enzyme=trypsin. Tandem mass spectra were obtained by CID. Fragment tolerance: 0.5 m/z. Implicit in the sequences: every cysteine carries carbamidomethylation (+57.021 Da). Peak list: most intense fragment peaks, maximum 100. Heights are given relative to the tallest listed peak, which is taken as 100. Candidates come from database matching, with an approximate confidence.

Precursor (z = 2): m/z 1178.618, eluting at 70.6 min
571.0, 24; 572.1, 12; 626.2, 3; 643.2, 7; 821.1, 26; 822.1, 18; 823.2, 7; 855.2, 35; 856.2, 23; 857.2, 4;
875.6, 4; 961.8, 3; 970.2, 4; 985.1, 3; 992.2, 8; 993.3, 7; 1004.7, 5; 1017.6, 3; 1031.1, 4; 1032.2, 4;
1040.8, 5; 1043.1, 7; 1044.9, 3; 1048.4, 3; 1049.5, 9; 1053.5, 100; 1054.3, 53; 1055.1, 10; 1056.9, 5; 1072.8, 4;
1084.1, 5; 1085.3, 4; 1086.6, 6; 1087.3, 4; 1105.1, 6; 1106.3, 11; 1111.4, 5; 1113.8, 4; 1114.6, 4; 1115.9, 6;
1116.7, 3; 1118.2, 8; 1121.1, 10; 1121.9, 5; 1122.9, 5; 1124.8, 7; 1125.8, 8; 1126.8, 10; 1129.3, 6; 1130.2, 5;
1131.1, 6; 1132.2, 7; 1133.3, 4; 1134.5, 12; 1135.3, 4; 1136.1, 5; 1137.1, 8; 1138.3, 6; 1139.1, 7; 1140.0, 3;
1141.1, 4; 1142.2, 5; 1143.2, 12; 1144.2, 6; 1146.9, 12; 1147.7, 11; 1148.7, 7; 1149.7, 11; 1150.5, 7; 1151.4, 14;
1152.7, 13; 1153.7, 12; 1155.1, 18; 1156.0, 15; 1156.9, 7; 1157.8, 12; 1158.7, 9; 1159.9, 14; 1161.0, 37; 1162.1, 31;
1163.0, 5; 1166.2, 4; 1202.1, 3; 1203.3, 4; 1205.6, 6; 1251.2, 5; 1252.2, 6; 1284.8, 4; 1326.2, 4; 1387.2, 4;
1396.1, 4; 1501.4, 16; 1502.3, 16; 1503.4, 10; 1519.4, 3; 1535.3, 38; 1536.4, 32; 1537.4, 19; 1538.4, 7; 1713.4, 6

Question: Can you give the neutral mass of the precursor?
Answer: The m/z less the proton mass (1.00728), all multiplied by 2, is 2355.221 Da.

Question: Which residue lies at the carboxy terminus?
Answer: K = lysine.

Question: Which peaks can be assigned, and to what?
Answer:
1053.5: y21 2+
855.2: y8
821.1: b8
856.2: y8 iso1
1155.1: y11
822.1: b8 iso1
1501.4: b15
1502.3: b15 iso1
1156.0: y11 iso1
992.2: b20 2+
643.2: y6
970.2: y9

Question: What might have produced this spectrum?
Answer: LHPGGPFDPLGLANDPDQAAILK
How sure: highly likely
Could also be: none found

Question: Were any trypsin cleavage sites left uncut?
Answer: Missed cleavages: none.

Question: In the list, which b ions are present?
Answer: b8, b15 and b20.

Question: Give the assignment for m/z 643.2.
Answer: m/z 643.2, ion y6, the last 6 residues (QAAILK), charge 1+.

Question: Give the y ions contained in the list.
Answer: y6, y8, y9, y11 and y21.